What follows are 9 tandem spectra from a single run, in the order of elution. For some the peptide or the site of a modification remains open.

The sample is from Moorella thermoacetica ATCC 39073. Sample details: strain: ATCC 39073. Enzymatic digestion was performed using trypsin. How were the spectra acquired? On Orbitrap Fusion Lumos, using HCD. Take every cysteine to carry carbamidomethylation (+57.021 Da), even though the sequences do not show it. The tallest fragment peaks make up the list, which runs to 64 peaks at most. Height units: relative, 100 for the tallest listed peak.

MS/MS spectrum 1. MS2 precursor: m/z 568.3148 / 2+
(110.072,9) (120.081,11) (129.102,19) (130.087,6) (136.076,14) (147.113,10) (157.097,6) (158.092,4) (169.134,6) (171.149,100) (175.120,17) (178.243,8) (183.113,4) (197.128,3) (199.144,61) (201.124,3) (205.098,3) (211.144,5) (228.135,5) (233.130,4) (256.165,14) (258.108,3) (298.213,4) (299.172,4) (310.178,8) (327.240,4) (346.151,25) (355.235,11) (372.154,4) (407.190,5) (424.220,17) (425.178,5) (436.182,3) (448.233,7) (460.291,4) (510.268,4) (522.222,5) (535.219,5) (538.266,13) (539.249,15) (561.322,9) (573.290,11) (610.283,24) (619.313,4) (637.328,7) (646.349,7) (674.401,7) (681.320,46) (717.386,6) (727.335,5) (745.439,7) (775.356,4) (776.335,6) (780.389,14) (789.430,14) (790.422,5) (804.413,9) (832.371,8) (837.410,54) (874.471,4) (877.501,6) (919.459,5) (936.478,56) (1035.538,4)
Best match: VVVGVAADNYK with an M+1 precursor (confident)
Modified residues: none | Calculated mass: 1133.6081 Da | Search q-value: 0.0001 | Neutral mass: 1134.615 Da (M+1 peak)
Fragment annotation: 147.113 (y1), 310.178 (y2), 424.220 (y3), 539.249 (y4), 610.283 (y5), 681.320 (y6), 780.389 (y7), 837.410 (y8), 936.478 (y9), 1035.538 (y10), 199.144 (b2), 298.213 (b3), 355.235 (b4), 129.102 (y1-H2O), 130.087 (y1-NH3), 407.190 (y3-NH3), 522.222 (y4-NH3), 919.459 (y9-NH3), 171.149 (a2), 327.240 (a4), 157.097 (internal-VG), 228.135 (internal-GVA), 256.165 (internal-VVG), 258.108 (internal-AAD), 299.172 (internal-GVAA), 372.154 (internal-AADN), 136.076 (Imm-Y)

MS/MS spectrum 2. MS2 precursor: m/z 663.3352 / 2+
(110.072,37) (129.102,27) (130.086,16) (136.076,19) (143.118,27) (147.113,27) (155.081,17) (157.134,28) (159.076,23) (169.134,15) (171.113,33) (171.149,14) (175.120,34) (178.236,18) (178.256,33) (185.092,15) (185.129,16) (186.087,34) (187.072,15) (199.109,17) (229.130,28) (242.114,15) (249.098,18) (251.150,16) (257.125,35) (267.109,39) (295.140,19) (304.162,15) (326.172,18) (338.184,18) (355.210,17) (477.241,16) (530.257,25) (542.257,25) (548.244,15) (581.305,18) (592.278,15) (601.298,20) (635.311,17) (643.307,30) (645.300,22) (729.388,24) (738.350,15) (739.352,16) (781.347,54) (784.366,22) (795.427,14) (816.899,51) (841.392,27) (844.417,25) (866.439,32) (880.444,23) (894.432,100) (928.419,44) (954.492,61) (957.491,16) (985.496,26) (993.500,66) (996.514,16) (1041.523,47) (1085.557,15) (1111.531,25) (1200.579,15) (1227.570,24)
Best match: LTDSNTLYVGSR (tentative)
Neutral mass: 1324.656 Da
Fragment annotation: 175.120 (y1), 581.305 (y5), 795.427 (y7), 996.514 (y9), 1111.531 (y10), 136.076 (Imm-Y)

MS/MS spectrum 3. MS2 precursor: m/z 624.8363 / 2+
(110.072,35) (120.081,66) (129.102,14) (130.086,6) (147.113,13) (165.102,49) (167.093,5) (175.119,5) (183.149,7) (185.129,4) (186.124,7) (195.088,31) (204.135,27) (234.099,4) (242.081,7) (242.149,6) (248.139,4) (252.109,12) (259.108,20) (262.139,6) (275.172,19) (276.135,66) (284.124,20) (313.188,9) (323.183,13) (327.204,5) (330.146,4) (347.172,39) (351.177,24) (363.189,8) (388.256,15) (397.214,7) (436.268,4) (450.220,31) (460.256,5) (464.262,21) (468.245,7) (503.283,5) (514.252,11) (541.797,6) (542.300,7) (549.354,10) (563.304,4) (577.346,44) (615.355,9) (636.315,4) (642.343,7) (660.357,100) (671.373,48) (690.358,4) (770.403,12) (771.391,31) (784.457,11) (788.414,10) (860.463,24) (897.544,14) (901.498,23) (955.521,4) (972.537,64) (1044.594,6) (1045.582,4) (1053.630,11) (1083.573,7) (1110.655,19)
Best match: FQALQPISTDK with an M+1 precursor (confident)
Modified residues: none | Calculated mass: 1246.6558 Da | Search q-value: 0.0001 | Neutral mass: 1247.658 Da (M+1 peak)
Fragment annotation: 147.113 (y1), 262.139 (y2), 363.189 (y3), 450.220 (y4), 563.304 (y5), 660.357 (y6), 788.414 (y7), 901.498 (y8), 972.537 (y9), 276.135 (b2), 347.172 (b3), 460.256 (b4), 129.102 (y1-H2O), 130.086 (y1-NH3), 642.343 (y6-H2O), 770.403 (y7-H2O), 771.391 (y7-NH3), 1083.573 (y10-NH3), 541.797 (y10-H2O++), 259.108 (b2-NH3), 330.146 (b3-NH3), 248.139 (a2), 185.129 (internal-AL), 242.149 (internal-LQ), 313.188 (internal-QAL), 514.252 (internal-PISTD), 120.081 (Imm-F), 542.300 (y10-H2O++ isotope)

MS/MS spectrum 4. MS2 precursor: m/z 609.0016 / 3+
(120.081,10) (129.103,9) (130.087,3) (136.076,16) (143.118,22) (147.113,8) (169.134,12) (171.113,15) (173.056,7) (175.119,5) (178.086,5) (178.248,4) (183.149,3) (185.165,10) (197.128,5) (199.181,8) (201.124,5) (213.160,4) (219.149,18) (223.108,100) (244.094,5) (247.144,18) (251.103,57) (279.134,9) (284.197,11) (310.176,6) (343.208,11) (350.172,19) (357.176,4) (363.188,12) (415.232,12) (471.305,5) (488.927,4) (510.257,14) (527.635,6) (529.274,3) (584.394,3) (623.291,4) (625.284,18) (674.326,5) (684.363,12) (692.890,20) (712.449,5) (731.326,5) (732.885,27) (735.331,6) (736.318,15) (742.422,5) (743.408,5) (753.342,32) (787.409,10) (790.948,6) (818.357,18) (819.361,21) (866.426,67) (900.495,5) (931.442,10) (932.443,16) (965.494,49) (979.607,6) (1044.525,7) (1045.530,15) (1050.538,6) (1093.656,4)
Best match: DGAPVGSFNGPIQLKPAR with an M+1 precursor (confident)
Modified residues: none | Calculated mass: 1822.9690 Da | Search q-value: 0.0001 | Source protein: Sporulation protein and related proteins-like protein (Moth_1696, Q2RHU1) | Neutral mass: 1823.983 Da (M+1 peak)
Fragment annotation: 175.119 (y1), 343.208 (y3), 471.305 (y4), 584.394 (y5), 712.449 (y6), 979.607 (y9), 1093.656 (y10), 692.890 (y13++), 742.422 (y14++), 790.948 (y15++), 527.635 (y15+++), 173.056 (b2), 244.094 (b3), 731.326 (b8), 732.885 (b15-NH3++), 120.081 (Imm-F)

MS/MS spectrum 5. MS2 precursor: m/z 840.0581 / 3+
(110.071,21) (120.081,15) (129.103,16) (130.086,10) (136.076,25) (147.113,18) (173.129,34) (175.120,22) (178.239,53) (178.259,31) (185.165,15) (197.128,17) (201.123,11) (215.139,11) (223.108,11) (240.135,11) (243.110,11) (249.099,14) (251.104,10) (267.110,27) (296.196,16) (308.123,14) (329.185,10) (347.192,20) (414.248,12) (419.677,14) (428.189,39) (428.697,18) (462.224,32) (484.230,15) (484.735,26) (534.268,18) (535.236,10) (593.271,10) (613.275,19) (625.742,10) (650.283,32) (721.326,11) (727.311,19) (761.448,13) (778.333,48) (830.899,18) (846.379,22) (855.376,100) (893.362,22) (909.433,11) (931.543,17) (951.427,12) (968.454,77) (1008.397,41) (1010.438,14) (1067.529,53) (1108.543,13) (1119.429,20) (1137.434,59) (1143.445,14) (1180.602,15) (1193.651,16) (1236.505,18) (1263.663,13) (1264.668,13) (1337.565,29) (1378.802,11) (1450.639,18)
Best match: AFHQENQIVITVEDDGAGMDAEK with an M+1 precursor (confident)
Modified residues: none | Calculated mass: 2516.1489 Da | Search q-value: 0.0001 | Neutral mass: 2517.152 Da (M+1 peak)
Fragment annotation: 147.113 (y1), 347.192 (y3), 462.224 (y4), 593.271 (y5), 650.283 (y6), 721.326 (y7), 778.333 (y8), 893.362 (y9), 1008.397 (y10), 1137.434 (y11), 1236.505 (y12), 1337.565 (y13), 1450.639 (y14), 484.230 (b4), 613.275 (b5), 727.311 (b6), 855.376 (b7), 428.189 (b7++), 968.454 (b8), 484.735 (b8++), 1067.529 (b9), 534.268 (b9++), 1180.602 (b10), 129.103 (y1-H2O), 130.086 (y1-NH3), 329.185 (y3-H2O), 1119.429 (y11-H2O), 419.677 (b7-NH3++), 951.427 (b8-NH3), 1263.663 (b11-H2O), 173.129 (internal-TV-CO), 197.128 (internal-IT-H2O), 201.123 (internal-TV), 215.139 (internal-IT), 243.110 (internal-NQ), 110.071 (Imm-H), 120.081 (Imm-F), 1264.668 (b11-H2O isotope)

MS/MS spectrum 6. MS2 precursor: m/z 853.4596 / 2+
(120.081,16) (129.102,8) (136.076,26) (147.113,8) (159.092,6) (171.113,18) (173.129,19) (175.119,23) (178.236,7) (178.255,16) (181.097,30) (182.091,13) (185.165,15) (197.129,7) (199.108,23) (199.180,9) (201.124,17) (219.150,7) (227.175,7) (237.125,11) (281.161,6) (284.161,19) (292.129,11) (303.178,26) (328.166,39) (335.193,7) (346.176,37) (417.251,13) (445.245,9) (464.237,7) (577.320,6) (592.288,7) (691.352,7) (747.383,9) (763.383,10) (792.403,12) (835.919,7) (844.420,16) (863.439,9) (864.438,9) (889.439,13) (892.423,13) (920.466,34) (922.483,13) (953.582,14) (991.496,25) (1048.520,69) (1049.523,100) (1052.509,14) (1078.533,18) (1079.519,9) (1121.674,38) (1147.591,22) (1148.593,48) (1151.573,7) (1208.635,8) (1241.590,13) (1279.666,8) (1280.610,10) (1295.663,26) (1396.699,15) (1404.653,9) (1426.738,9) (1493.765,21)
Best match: LVPTFVGAGATVSQAMR with an M+1 precursor (confident)
Modified residues: none | Calculated mass: 1703.9029 Da | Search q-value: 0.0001 | Neutral mass: 1704.905 Da (M+1 peak)
Fragment annotation: 175.119 (y1), 592.288 (y5), 691.352 (y6), 792.403 (y7), 863.439 (y8), 920.466 (y9), 991.496 (y10), 1048.520 (y11), 1147.591 (y12), 185.165 (a2), 328.166 (internal-PTF-H2O), 346.176 (internal-PTF), 445.245 (internal-VPTF), 120.081 (Imm-F), 864.438 (y8 isotope), 1049.523 (y11 isotope), 1148.593 (y12 isotope)

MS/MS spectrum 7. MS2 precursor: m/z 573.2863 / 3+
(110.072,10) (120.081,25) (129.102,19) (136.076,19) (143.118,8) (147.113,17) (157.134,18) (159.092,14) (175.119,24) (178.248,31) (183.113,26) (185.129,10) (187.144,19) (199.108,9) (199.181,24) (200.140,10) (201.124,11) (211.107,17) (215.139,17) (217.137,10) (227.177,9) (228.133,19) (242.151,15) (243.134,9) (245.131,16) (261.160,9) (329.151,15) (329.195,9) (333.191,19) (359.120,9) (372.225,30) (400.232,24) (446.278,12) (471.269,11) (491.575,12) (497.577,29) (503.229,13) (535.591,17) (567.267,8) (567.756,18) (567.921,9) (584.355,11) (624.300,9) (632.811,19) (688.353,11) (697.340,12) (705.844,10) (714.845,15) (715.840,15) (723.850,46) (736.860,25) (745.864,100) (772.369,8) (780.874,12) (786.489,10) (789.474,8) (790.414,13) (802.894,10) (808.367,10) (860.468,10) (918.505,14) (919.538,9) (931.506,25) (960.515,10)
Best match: LNPETLAVEELAPQR, carrying a calcium ion in place of two protons (+37.947 Da) at an undetermined site (fairly confident)
Neutral mass: 1716.837 Da
Fragment annotation: 175.119 (y1), 400.232 (y3), 471.269 (y4), 584.355 (y5), 632.811 (y11++), 697.340 (y12++), 745.864 (y13++), 497.577 (y13+++), 802.894 (y14++), 535.591 (y14+++), 228.133 (b2), 624.300 (y11-NH3++), 736.860 (y13-H2O++), 211.107 (b2-NH3), 200.140 (a2)

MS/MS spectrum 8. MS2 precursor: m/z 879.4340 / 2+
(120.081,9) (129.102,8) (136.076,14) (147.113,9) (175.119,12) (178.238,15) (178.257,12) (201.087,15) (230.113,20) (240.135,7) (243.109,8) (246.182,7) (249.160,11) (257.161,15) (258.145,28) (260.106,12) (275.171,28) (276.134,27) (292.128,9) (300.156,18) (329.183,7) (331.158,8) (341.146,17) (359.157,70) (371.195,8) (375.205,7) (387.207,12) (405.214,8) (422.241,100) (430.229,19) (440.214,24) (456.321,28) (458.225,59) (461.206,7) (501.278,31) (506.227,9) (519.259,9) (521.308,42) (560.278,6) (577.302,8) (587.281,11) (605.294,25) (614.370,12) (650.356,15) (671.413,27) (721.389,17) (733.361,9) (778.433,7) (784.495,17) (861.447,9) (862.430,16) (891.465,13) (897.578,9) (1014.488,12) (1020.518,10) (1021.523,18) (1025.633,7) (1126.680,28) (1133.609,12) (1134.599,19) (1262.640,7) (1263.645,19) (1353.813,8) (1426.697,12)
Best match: AGMAYELENYLPTGAR with an M+2 precursor (fairly confident)
Modified residues: none | Calculated mass: 1754.8298 Da | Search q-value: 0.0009 | Neutral mass: 1756.853 Da (M+2 peak)
Fragment annotation: 175.119 (y1), 501.278 (y5), 614.370 (y6), 891.465 (y8), 1020.518 (y9), 1133.609 (y10), 1262.640 (y11), 260.106 (b3), 136.076 (Imm-Y), 1021.523 (y9 isotope), 1263.645 (y11 isotope)

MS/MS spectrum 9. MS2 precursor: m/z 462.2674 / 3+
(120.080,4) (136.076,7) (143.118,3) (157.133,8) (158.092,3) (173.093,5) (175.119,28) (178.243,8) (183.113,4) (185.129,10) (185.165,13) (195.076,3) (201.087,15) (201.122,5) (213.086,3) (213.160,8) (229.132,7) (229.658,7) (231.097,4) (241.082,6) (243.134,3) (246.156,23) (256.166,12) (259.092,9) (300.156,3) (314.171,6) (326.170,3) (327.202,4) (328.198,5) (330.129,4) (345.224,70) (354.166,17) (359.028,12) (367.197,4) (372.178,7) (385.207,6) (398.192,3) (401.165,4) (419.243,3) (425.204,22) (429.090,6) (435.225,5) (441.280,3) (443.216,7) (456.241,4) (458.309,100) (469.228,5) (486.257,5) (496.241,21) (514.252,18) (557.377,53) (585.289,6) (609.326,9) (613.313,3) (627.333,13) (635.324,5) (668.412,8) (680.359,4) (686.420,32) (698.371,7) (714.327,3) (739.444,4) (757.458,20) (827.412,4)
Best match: EELAALAEVIVAR with an M+1 precursor (confident)
Modified residues: none | Calculated mass: 1382.7769 Da | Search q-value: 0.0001 | Neutral mass: 1383.780 Da (M+1 peak)
Fragment annotation: 175.119 (y1), 246.156 (y2), 345.224 (y3), 458.309 (y4), 229.658 (y4++), 557.377 (y5), 686.420 (y6), 757.458 (y7), 259.092 (b2), 372.178 (b3), 443.216 (b4), 514.252 (b5), 627.333 (b6), 698.371 (b7), 827.412 (b8), 158.092 (y1-NH3), 229.132 (y2-NH3), 328.198 (y3-NH3), 441.280 (y4-NH3), 668.412 (y6-H2O), 739.444 (y7-H2O), 241.082 (b2-H2O), 354.166 (b3-H2O), 425.204 (b4-H2O), 496.241 (b5-H2O), 609.326 (b6-H2O), 680.359 (b7-H2O), 231.097 (a2), 486.257 (a5), 157.133 (internal-LA-CO), 173.093 (internal-AE-CO), 185.129 (internal-LA), 185.165 (internal-VI-CO), 201.087 (internal-AE), 213.160 (internal-VI), 243.134 (internal-EL), 256.166 (internal-LAA), 300.156 (internal-AEV), 314.171 (internal-ELA), 327.202 (internal-AALA), 385.207 (internal-ELAA)